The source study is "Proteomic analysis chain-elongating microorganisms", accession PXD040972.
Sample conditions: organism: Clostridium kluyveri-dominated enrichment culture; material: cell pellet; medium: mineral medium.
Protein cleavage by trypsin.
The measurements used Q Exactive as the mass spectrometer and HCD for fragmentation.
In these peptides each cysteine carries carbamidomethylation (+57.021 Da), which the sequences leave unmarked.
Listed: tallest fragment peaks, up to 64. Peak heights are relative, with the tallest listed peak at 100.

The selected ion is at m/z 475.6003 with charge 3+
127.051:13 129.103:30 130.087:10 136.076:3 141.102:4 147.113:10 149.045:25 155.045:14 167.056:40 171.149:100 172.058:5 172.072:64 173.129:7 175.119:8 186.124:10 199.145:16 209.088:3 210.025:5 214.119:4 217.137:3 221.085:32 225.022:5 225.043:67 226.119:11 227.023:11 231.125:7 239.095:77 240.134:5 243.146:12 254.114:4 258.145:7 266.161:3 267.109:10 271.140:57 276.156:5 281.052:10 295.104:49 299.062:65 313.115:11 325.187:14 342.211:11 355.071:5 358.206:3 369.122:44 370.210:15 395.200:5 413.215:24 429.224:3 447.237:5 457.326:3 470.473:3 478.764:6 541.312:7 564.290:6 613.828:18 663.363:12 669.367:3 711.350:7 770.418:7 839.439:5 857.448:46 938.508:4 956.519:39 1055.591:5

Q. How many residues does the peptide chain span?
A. It contains 13 residues.

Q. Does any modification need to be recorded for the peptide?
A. The answer is no.

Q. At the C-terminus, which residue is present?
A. Lysine (K)

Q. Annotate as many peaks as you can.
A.
- 171.149: a2+
- 271.140: int VGN
- 857.448: y7+
- 956.519: y8+
- 129.103: y1-H2O+
- 413.215: y3+
- 613.828: y11++
- 199.145: b2+
- 370.210: b4+
- 663.363: y12++
- 130.087: y1-NH3+
- 147.113: y1+
- 541.312: y4+
- 258.145: y2-H2O+
- 770.418: y6+
- 478.764: y8++
- 276.156: y2+
- 395.200: y3-H2O+
- 1055.591: y9+
- 839.439: y7-H2O+
- 938.508: y8-H2O+
- 669.367: y5+
- 429.224: y7++

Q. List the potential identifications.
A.
  VVGNVVSTQKHEK (99%)